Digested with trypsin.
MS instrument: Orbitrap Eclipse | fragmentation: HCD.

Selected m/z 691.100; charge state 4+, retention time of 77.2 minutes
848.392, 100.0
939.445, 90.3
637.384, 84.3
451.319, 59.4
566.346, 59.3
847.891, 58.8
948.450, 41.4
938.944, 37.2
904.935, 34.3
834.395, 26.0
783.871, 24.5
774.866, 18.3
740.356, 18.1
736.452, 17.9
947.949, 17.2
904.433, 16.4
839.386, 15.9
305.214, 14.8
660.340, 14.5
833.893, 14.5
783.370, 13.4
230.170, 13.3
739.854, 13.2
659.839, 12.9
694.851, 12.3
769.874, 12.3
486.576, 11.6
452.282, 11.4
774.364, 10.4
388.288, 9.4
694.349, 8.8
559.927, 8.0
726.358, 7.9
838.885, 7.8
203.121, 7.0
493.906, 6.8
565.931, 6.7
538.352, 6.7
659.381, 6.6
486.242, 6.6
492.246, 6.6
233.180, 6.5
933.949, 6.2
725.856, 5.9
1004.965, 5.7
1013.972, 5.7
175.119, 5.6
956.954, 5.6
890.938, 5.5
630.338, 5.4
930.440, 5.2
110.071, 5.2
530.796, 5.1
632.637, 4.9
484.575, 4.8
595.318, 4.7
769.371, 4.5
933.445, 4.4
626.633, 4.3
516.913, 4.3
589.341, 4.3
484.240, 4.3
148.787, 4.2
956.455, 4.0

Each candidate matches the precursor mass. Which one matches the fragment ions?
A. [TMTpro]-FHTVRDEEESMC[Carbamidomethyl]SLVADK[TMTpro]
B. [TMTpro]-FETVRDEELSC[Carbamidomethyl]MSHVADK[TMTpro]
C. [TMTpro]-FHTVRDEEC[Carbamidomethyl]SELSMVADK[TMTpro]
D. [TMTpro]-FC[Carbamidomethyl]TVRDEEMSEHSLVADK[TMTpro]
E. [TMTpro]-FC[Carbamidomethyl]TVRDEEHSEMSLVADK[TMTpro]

Answer C: [TMTpro]-FHTVRDEEC[Carbamidomethyl]SELSMVADK[TMTpro]. Matched fragment ions of the b and y series: 9 for A, 7 for B, 14 for C, 5 for D and 8 for E.

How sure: 99%
Identified fragments: y1 = 451.319, y2 = 566.346, y3 = 637.384, y4 = 736.452, b1 = 452.282, b2 = 589.341, b6^2 = 530.796, b7^2 = 595.318, b8^2 = 659.839, b9^2 = 739.854, b10^2 = 783.370, b11^2 = 847.891, b12^2 = 904.433, b13^2 = 947.949, b10-H2O^2 = 774.364, b11-H2O^2 = 838.885, b13-H2O^2 = 938.944, b14-NH3^2 = 1004.965, immonium H = 110.071, intact tag = 305.214, b8^2+i = 660.340, b9^2+i = 740.356, b10-H2O^2+i = 774.866, b10^2+i = 783.871, b11^2+i = 848.392, b12^2+i = 904.935